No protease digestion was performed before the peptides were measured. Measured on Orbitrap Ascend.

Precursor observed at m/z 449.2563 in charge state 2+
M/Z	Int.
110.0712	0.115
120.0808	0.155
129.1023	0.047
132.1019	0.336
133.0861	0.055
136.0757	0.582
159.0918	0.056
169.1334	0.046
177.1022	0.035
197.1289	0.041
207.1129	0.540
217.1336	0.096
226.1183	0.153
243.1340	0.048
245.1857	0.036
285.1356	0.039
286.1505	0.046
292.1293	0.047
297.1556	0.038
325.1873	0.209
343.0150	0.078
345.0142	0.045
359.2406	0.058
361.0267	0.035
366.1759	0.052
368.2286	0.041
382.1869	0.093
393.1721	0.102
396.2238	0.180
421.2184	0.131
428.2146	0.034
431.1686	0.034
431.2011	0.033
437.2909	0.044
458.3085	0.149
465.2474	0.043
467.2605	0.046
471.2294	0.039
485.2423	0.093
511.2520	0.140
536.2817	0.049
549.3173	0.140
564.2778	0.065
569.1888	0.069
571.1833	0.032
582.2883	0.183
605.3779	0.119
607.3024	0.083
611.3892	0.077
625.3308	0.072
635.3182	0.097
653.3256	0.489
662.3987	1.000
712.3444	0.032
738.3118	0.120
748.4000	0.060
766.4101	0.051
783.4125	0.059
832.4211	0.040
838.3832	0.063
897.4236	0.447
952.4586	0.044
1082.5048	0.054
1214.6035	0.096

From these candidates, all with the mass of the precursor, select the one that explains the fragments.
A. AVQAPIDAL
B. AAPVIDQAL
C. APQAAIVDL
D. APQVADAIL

Choose D, APQVADAIL.

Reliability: 0.99
Fragment assignments:
m/z 132.1019: y1
m/z 245.1857: y2
m/z 297.1556: b3
m/z 325.1873: internal-PQV
m/z 368.2286: a4
m/z 396.2238: b4
m/z 467.2605: b5
m/z 511.2520: internal-PQVAD
m/z 564.2778: b6-H2O
m/z 582.2883: b6
m/z 625.3308: a7
m/z 635.3182: b7-H2O
m/z 653.3256: b7
m/z 748.4000: b8-H2O
m/z 766.4101: b8
Probably co-isolated: AYGFVARI (2+), giving b3 292.1293, y3 359.2406, y4 458.3085, y5 605.3779, y6 662.3987